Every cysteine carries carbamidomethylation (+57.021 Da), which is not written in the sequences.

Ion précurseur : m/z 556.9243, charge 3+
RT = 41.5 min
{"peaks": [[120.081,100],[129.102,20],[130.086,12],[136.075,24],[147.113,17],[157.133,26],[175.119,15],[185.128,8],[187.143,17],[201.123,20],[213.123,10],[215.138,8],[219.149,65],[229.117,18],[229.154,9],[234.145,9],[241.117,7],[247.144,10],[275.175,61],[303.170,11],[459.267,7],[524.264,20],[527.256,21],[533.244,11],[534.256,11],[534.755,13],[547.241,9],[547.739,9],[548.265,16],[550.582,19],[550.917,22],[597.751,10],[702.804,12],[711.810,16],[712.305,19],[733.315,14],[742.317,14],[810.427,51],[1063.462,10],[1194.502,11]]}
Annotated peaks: 120.08 [imm. F], 129.10 [y(1)-H2O+], 130.09 [y(1)-NH3+], 136.08 [imm. Y], 147.11 [y(1)+], 201.12 [internal-VE-CO], 219.15 [a(2)+], 229.12 [internal-VE], 234.15 [y(2)+], 247.14 [b(2)+], 550.92 [prec-H2O+++], 597.75 [y(10)++], 702.80 [y(12)-H2O++], 711.81 [y(12)++], 712.31 [y(12)++ 13C], 1063.46 [y(9)+], 1194.50 [y(10)+]
Peptide candidates:
1. FVEVMTEYNATQSK with a sodium ion in place of a proton (+21.982 Da); the site is not settled (40%)

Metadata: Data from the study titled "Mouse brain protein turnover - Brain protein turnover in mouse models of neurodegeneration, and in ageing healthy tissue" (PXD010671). Organism: Mus musculus. Sample details: medium: heavy lysine (13C6-lysine) diet. The digest was prepared with trypsin. Acquisition: HCD on Q Exactive.